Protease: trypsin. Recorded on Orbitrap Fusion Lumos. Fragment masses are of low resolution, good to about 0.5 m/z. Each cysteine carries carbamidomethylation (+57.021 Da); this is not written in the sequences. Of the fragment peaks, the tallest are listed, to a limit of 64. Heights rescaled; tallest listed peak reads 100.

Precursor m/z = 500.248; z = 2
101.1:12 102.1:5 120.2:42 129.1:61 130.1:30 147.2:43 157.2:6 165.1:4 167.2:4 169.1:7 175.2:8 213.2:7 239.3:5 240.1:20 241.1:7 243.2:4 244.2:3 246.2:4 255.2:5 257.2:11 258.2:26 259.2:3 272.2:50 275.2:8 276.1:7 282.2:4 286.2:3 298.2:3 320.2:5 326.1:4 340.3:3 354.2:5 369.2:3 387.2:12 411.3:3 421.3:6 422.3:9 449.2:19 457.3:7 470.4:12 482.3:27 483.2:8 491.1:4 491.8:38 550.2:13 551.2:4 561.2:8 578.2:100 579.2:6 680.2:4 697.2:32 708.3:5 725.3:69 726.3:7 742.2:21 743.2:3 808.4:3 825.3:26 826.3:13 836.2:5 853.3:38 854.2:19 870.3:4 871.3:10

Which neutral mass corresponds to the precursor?
First m/z − 1.00728, then × 2: 998.481 Da.

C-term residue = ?
That is lysine (K).

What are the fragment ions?
ion	m/z
y1 +K	147.2
y2 +Q	275.2
y3 +F	422.3
y5 +EE	680.2
b2 +RY	320.2
b3 +E	449.2
b4 +E	578.2
b5 +F	725.3
b6 +Q	853.3
y2-H2O	257.2
y2-NH3	258.2
b4-NH3	561.2
b5-NH3	708.3
b6-NH3	836.2
a3	421.3
a4	550.2
a1 or y1-H2O	129.1
y6-H2O or a6	825.3
imm(F)	120.2
b4 isotope	579.2
b5 isotope	726.3
b6 isotope	854.2

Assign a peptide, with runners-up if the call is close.
RYEEFQK (secure)

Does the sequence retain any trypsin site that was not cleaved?
Cleavage did not occur after R1; the total is 1.

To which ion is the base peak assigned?
The identity of the m/z 578.2 peak is b4: the first 4 residues (RYEE), charge 1+.

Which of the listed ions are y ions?
y1, y2, y3 and y5.